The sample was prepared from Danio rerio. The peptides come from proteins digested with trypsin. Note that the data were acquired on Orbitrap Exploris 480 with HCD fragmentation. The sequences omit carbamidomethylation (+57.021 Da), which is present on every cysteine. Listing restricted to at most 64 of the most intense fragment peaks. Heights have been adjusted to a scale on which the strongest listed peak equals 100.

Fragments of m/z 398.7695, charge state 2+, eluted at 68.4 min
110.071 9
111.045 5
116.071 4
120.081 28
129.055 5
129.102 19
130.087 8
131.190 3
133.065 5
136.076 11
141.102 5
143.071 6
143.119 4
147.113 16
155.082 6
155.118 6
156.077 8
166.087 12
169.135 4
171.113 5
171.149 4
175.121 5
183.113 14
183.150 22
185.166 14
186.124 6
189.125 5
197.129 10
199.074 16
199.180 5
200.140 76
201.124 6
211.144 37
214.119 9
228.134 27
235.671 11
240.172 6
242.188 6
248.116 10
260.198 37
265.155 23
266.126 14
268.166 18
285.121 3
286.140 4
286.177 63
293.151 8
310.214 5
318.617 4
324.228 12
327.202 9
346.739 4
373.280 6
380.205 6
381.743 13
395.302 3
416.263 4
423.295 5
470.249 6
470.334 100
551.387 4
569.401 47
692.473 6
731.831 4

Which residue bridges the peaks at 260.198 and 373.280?
The difference is 113.082, which corresponds to leucine or isoleucine (L/I), residue mass 113.084.

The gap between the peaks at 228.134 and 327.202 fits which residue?
A residue mass of 99.068, that of valine (V), matches the observed gap of 99.068.

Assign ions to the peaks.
[(147.11, "y1"), (260.20, "y2"), (373.28, "y3"), (470.33, "y4"), (235.67, "y4++"), (569.40, "y5"), (228.13, "b2"), (327.20, "b3"), (129.10, "y1-H2O"), (130.09, "y1-NH3"), (242.19, "y2-H2O"), (200.14, "a2"), (310.21, "internal LVP"), (324.23, "internal PII"), (423.30, "internal LVPI")]

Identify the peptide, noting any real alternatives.
1. NLVPIIK | 95%

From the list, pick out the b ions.
b2 and b3.